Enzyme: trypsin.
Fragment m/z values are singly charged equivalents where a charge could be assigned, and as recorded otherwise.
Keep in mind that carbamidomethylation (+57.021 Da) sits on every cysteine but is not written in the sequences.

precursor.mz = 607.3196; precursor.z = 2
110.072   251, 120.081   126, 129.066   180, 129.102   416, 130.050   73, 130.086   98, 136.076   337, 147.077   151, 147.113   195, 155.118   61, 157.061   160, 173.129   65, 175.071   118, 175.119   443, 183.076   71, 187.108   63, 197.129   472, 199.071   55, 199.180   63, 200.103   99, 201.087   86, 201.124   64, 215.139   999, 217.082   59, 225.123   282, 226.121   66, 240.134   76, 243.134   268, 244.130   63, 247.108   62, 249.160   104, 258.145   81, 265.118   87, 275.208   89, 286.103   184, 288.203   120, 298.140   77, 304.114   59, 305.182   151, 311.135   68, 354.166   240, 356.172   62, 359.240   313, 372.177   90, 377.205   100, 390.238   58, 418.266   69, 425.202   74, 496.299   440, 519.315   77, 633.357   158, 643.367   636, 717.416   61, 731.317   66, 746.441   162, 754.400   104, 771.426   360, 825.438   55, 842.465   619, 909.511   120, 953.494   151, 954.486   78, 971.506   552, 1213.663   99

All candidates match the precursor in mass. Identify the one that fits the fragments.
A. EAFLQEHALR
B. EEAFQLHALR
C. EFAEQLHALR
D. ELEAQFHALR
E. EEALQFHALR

Final answer: D, ELEAQFHALR. Ion types: b and y; matched: 6 for A, 4 for B, 4 for C, 10 for D and 6 for E.

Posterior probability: 0.99
Fragment matches: imm. H at 110.072, imm. F at 120.081, y1 at 175.119, internal EA-H2O at 183.076, internal AQ at 200.103, internal EA at 201.087, a2 at 215.139, b2-H2O at 225.123, b2 at 243.134, y2 at 288.203, b3-H2O at 354.166, internal FHA at 356.172, y3 at 359.240, b3 at 372.177, b4-H2O at 425.202, y4 at 496.299, y5 at 643.367, y6-NH3 at 754.400, y6 at 771.426, y7-NH3 at 825.438, y7 at 842.465, y8-H2O at 953.494, y8-NH3 at 954.486, y8 at 971.506